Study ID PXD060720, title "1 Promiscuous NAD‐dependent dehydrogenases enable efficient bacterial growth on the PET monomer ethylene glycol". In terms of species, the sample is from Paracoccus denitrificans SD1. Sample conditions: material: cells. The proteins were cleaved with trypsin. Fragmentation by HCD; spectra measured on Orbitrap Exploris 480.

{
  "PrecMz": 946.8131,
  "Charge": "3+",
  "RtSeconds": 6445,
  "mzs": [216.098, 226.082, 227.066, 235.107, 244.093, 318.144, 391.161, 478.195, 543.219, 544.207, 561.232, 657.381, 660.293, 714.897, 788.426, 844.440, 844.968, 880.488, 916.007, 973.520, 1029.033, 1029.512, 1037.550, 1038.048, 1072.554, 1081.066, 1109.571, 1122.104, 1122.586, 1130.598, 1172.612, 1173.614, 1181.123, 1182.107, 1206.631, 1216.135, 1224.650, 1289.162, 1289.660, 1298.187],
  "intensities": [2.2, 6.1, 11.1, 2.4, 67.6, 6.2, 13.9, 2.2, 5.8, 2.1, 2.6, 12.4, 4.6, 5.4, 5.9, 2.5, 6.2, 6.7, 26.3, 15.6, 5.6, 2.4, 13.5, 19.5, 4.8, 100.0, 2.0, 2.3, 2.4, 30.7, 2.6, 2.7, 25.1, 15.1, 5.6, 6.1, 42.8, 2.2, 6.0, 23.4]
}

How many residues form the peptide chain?
Length: 25 residues.

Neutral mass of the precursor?
In daltons, 2837.417, from (m/z − 1.00728) × 3.

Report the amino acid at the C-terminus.
Arginine [R].

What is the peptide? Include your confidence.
{"DQFSTVSQDAALFDETLRENILLGR": "confident, 99%"}

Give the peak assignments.
a2: 216.098
b2-H2O: 226.082
b2-NH3: 227.066
FS internal: 235.107
b2: 244.093
b3: 391.161
b4: 478.195
b5-H2O: 561.232
y11++: 657.381
b6-H2O: 660.293
y12++: 714.897
y13++: 788.426
y14++: 844.968
y15++: 880.488
y16++: 916.007
y17++: 973.520
y18-NH3++: 1029.033
y18++: 1037.550
y18++ isotope: 1038.048
y19-NH3++: 1072.554
y19++: 1081.066
y20++: 1130.598
y21-NH3++: 1172.612
y21++: 1181.123
y22-NH3++: 1216.135
y22++: 1224.650
y23-H2O++: 1289.162
y23-NH3++: 1289.660